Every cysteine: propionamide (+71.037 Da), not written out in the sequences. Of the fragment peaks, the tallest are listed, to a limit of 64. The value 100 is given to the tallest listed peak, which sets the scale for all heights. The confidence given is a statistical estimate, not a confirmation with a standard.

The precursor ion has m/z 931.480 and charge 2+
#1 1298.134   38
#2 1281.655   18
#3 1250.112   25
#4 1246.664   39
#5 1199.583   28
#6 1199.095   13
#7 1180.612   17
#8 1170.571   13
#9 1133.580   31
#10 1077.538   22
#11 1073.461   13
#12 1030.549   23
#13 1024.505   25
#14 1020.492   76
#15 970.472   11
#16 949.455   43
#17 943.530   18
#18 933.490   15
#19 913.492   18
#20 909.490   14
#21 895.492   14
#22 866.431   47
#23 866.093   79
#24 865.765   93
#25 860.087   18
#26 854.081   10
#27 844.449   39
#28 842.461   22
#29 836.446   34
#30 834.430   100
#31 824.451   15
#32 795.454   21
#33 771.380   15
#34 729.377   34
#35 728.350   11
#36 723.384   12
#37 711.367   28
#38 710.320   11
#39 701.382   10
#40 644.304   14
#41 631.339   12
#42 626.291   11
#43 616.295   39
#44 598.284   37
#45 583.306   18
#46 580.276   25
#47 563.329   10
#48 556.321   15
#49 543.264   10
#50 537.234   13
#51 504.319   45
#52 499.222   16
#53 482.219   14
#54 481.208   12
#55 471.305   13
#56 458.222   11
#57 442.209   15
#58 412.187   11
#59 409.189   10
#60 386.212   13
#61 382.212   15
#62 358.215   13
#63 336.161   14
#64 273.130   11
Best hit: EQATSVLLADPCFQLR
Probability: 0.90
Alternatives: -
Formula: C81H132N22O26S
Calculated monoisotopic mass: 1860.9404 Da
Intensity explained: 34%
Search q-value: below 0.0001
Stretches of unproven order: E1-V6, P11-C12, F13-R16
Fragment ions:
- 412.187: b4-H2O
- 563.329: y4
- 598.284: b6-H2O
- 616.295: b6
- 701.382: a7
- 711.367: b7-H2O
- 729.377: b7
- 824.451: b8-H2O
- 834.430: y6
- 842.461: b8
- 895.492: b9-H2O
- 913.492: b9
- 949.455: y7
- 1020.492: y8
- 1133.580: y9
- 1246.664: y10

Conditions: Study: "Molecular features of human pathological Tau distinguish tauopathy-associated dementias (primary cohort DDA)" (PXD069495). The origin of the sample is Homo sapiens. Conditions of this sample: material: cerebral cortex; clinical group: chronic traumatic encephalopathy; extract: sarkosyl-insoluble fraction. Proteolysis: trypsin. MS/MS acquired on timsTOF Pro.